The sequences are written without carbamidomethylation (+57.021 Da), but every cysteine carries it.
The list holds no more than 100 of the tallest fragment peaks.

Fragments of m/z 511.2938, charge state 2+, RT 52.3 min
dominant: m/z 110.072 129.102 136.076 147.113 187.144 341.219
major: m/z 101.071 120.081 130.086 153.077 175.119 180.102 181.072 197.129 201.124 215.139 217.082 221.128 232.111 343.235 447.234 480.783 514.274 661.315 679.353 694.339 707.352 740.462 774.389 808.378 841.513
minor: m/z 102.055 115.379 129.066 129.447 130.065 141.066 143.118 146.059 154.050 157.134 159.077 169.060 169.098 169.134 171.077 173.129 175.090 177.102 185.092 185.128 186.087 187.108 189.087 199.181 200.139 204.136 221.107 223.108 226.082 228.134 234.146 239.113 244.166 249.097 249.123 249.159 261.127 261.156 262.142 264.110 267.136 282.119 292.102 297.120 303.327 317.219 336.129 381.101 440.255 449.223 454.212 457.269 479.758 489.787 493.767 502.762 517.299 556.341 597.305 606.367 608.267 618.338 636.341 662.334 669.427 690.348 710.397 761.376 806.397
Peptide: (carb)-HTAIVNPVK
Estimated probability: 90%
Lower-ranked matches: n/a
PTMs: carbamylation on the N-terminus
Theoretical neutral mass: 1020.5716 Da
Bond coverage: 7 of 8
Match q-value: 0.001
Precursor neutral mass: 1020.573 Da
Stretches of unproven order: P7-V8
Interpreted peaks: Imm-H (110.072) | y1-H2O (129.102) | y1-NH3 (130.086) | y1 (147.113) | a1 (153.077) | b1 (181.072) | b2-H2O (264.110) | b2 (282.119) | y3 (343.235) | y4-NH3 (440.255) | y4 (457.269) | y5 (556.341) | b6-NH3 (662.334) | y6 (669.427) | b6 (679.353) | y7 (740.462) | y8 (841.513)

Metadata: enzyme=trypsin. Ion dissociation was performed by HCD.